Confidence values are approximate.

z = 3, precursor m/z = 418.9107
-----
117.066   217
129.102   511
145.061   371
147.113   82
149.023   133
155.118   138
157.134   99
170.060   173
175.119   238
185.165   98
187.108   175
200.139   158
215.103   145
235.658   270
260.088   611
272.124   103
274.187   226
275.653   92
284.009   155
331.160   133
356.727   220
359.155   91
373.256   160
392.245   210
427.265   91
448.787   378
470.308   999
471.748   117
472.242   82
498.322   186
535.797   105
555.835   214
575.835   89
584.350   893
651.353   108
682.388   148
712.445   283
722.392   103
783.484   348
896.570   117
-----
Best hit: SGDVLAKNPVVR
Posterior probability: 99%
Theoretical neutral mass: 1253.7092 Da; Mass error: +0.9 ppm; Intensity explained: 77%; From protein: Proline-rich protein 5 (PRR5, P85299); Precursor neutral mass: 1253.710 Da
Peak identities: 470.308 is y4, 584.350 is y5, 260.088 is b3, 448.787 is y8^2, 145.061 is b2, 783.484 is y7, 712.445 is y6, 235.658 is y4^2, 175.119 is y1, 274.187 is y2, 356.727 is y6^2, 117.066 is a2, 555.835 is y10^2, 392.245 is y7^2, 498.322 is y9^2, 187.108 is DV-CO internal, 373.256 is y3, 200.139 is AK internal, 215.103 is DV internal, 331.160 is a4, 896.570 is y8, 272.124 is GDV internal, 359.155 is b4, 427.265 is LAKN internal, 575.835 is y11-NH3^2, 472.242 is b5

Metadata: Organism: Homo sapiens. Protease used: trypsin. Fragmentation = HCD.